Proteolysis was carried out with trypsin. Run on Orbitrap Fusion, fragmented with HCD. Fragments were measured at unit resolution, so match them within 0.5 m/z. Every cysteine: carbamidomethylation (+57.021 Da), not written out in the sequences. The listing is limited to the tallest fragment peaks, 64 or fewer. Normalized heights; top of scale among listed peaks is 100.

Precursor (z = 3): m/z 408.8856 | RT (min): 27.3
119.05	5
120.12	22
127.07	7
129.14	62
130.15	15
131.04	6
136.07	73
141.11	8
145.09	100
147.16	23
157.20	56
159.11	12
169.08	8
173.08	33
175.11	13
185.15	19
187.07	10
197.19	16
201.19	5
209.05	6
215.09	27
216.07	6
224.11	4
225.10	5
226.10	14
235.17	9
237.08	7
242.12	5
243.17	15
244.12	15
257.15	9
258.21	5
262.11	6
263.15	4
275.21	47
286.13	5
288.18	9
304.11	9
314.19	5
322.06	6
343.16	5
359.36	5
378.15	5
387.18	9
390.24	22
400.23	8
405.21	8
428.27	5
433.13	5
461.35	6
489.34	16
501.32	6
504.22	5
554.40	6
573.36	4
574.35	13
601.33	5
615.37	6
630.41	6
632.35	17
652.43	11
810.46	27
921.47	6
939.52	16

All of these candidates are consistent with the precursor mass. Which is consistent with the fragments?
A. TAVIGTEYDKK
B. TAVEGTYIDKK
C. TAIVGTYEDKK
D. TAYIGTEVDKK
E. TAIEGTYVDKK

Candidate E: TAIEGTYVDKK.

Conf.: very strong, 99%
Assignments: 147.16 (y1), 275.21 (y2), 390.24 (y3), 489.34 (y4), 652.43 (y5), 810.46 (y7), 939.52 (y8), 173.08 (b2), 286.13 (b3), 573.36 (b6), 129.14 (y1-H2O), 257.15 (y2-H2O), 921.47 (y8-H2O), 145.09 (a2), 136.07 (imm Y)